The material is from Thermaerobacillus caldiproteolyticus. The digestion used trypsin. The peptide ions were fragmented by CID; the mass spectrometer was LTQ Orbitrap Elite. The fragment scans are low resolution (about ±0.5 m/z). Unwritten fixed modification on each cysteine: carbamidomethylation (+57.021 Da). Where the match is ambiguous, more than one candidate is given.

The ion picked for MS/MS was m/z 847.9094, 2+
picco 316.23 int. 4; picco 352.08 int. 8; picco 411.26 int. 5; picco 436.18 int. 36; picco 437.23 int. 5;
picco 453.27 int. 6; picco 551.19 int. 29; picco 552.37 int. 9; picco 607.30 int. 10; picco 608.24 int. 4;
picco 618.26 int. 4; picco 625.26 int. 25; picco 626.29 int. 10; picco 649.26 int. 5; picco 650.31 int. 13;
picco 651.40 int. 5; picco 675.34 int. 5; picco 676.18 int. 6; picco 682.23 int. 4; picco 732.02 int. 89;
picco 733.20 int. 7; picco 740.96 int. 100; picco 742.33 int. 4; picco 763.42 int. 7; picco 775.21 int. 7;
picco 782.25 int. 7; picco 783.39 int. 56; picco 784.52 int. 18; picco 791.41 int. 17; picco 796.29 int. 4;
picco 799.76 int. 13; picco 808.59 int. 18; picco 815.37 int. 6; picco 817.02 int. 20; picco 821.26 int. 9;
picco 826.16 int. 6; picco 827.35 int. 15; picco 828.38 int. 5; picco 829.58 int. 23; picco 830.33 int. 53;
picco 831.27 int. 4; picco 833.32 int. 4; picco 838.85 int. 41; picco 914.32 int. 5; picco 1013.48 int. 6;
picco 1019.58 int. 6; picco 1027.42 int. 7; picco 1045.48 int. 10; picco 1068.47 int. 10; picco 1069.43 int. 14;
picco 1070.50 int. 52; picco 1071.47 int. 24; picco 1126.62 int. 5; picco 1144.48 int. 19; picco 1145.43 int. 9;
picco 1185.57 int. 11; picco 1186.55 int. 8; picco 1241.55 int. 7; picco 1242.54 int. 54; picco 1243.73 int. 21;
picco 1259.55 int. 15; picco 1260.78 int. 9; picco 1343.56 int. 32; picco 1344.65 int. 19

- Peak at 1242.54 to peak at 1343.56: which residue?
  The distance between the peaks is 101.02, which fits the residue mass of threonine (T), 101.05.

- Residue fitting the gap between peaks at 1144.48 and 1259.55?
  gap=115.07; residue=aspartate (D); residue mass=115.03

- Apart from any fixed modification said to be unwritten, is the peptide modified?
  No reportable modification.

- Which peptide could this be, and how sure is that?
  LTHTGDGYSLVDFNR
Certainty: secure, 99%
Other candidates: nothing close

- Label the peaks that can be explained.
  352.08 b(3), 436.18 y(3), 437.23 y(3) M+1, 453.27 b(4), 551.19 y(4), 552.37 y(4) M+1, 607.30 b(6)-H2O, 625.26 b(6), 626.29 b(6) M+1, 650.31 y(5), 651.40 y(5) M+1, 682.23 b(7), 732.02 y(13)-H2O^2+, 740.96 y(13)^2+, 763.42 y(6), 791.41 y(14)^2+, 827.35 b(8)-H2O, 828.38 b(8)-H2O M+1, 833.32 y(7)-NH3, 838.85 p-H2O^2+, 914.32 b(9)-H2O, 1013.48 y(8), 1027.42 b(10)-H2O, 1045.48 b(10), 1070.50 y(9), 1071.47 y(9) M+1, 1126.62 b(11)-H2O, 1144.48 b(11), 1145.43 b(11) M+1, 1185.57 y(10), 1186.55 y(10) M+1, 1241.55 b(12)-H2O, 1242.54 y(11), 1243.73 y(11) M+1, 1259.55 b(12), 1343.56 y(12), 1344.65 y(12) M+1

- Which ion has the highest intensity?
  The annotation at m/z 740.96 is y(13)^2+, which stands for the last 13 residues (HTGDGYSLVDFNR), charge 2+.

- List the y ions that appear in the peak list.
  y3, y4, y5, y6, y8, y9, y10, y11, y12, y13 and y14.